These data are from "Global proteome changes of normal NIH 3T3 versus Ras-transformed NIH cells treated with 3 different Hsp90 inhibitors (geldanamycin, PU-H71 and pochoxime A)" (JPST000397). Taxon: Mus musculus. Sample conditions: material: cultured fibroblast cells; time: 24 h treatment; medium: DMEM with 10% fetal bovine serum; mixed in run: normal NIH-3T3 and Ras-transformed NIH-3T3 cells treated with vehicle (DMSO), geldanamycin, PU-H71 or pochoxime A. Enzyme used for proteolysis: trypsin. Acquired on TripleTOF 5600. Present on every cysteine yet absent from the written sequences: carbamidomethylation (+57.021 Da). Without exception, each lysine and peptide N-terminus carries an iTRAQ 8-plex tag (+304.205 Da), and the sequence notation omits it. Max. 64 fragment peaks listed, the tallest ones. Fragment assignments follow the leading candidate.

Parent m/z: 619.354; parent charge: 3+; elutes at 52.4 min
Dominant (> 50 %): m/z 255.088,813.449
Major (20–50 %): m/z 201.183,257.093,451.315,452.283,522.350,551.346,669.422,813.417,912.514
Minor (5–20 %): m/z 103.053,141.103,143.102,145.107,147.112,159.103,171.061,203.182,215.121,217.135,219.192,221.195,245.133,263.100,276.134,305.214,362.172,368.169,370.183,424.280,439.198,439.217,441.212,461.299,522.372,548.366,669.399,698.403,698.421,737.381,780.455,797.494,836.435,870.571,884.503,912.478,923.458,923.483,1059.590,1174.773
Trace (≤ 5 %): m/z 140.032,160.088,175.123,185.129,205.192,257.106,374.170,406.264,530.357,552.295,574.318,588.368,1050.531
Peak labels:
mz,ion
276.134,int. FQ
305.214,tag ion
362.172,int. VFD
424.280,a1
451.315,y1
452.283,b1
522.350,y2
551.346,b2
669.422,y3
698.421,b3
780.455,y4-NH3
797.494,y4
813.449,b4
912.514,b5
1059.590,b6
Putative peptide: FVFDVFQFAK
Confidence: 99%
PTMs: only the fixed ones
Monoisotopic mass: 1855.0494 Da
Bond coverage: 9 of 9
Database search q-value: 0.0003
Taxon: Mus musculus
Order not fixed by the main ion series: none